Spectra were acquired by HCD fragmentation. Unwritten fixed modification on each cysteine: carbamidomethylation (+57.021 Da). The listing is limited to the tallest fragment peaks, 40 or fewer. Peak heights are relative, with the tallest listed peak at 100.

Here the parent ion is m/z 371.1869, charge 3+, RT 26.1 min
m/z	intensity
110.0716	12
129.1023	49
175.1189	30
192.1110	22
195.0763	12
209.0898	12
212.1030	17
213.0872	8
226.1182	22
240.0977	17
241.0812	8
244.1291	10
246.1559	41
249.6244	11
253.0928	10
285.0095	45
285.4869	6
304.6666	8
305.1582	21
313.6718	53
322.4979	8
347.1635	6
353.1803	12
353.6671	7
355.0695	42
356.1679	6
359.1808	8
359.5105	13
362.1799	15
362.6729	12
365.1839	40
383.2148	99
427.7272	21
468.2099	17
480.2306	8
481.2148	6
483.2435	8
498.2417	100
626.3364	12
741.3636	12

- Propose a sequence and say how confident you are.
  #1 QELDKDHAR: 0.99

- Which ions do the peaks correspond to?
  H immonium at 110.0716, y1 at 175.1189, y3(2+) at 192.1110, b2-H2O at 240.0977, b2-NH3 at 241.0812, internal DK at 244.1291, y2 at 246.1559, y4(2+) at 249.6244, internal DH at 253.0928, y7(3+) at 285.4869, y5-H2O(2+) at 304.6666, y5-NH3(2+) at 305.1582, y5(2+) at 313.6718, b3-H2O at 353.1803, b6-H2O(2+) at 356.1679, y6-H2O(2+) at 362.1799, y6-NH3(2+) at 362.6729, p-H2O(3+) at 365.1839, y3 at 383.2148, y7(2+) at 427.7272, b4-H2O at 468.2099, y4-H2O at 480.2306, y4-NH3 at 481.2148, y8-H2O(2+) at 483.2435, y4 at 498.2417, y5 at 626.3364, y6 at 741.3636